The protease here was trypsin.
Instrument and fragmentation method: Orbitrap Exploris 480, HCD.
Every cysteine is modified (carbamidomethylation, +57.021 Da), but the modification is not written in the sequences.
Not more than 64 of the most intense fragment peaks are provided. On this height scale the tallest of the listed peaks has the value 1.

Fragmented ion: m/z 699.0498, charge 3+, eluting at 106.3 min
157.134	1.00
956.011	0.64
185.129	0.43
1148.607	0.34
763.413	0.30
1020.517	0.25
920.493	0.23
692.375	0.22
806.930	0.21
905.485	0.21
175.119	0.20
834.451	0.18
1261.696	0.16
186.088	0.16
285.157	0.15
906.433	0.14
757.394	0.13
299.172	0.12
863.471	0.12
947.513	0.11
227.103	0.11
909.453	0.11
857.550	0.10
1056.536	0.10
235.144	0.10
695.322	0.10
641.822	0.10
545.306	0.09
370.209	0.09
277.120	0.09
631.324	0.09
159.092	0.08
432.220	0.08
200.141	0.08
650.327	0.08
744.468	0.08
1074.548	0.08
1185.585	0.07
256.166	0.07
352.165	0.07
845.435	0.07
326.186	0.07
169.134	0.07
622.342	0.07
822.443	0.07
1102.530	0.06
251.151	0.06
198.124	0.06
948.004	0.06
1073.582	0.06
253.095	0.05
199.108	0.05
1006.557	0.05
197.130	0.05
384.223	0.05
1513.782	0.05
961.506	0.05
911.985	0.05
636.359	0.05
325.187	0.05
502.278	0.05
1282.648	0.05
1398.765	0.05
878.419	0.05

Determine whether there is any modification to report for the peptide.
Negative.

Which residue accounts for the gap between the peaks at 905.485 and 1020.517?
They sit 115.032 apart, and that matches aspartate (D) (residue mass 115.027).

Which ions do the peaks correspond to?
- y1, 175.12
- y3, 432.22
- y4, 545.31
- y5, 692.38
- y6, 763.41
- y8, 905.49
- y9, 1020.52
- y10, 1148.61
- y12, 1398.77
- y13, 1513.78
- y13++, 757.39
- y14++, 806.93
- y15++, 863.47
- y16++, 920.49
- y17++, 956.01
- b2, 185.13
- b3, 256.17
- b4, 370.21
- b8, 834.45
- b12, 1261.70
- y16-NH3++, 911.99
- b12-H2O++, 622.34
- a2, 157.13
- internal AN, 186.09
- internal HL, 251.15
- internal DH, 253.10
- internal IAN, 299.17
- internal VDH, 352.17

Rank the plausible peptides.
AIANIVDHLKDAAAFIQER [99%]

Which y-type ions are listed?
y1, y3, y4, y5, y6, y8, y9, y10, y12, y13, y14, y15, y16 and y17.

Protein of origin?
Catalase (CAT, Q68AP5), residues 459 to 477 (other genes whose proteins hold it: 1).

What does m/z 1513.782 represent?
The signal at m/z 1513.782 corresponds to y13, namely the last 13 residues (DHLKDAAAFIQER), charge 1+.

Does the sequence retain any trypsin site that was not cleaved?
Missed cleavages: 1; C-terminal to K10.